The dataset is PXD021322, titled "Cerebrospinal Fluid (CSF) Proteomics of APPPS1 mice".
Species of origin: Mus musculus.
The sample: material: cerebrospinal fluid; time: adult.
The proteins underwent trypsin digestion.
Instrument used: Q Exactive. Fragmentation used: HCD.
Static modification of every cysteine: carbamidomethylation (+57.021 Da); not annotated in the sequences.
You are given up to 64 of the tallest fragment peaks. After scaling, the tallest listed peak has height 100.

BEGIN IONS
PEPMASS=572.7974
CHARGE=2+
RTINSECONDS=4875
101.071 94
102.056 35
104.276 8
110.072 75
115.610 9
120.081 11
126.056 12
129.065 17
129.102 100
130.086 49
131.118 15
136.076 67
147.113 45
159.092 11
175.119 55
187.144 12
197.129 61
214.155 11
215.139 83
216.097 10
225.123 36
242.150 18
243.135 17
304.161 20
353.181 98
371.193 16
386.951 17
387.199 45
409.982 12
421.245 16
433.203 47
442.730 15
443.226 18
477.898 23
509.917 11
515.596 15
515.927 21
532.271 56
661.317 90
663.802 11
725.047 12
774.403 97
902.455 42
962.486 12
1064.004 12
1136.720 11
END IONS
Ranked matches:
#1 ELQLEVEER | 99%
Chemical formula: C48H81N13O19; Precursor mass error: +2.7 ppm; Order taken from the database: E1-L2
Fragment annotation:
imm Q: 101.071
a(1): 102.056
y(1): 175.119
internal-LQ-CO: 214.155
a(2): 215.139
b(2)-H2O: 225.123
internal-LQ: 242.150
b(2): 243.135
y(2): 304.161
b(3)-H2O: 353.181
b(3): 371.193
y(3): 433.203
y(7)-H2O++: 442.730
y(7)-NH3++: 443.226
y(4): 532.271
y(5): 661.317
y(6): 774.403
y(7): 902.455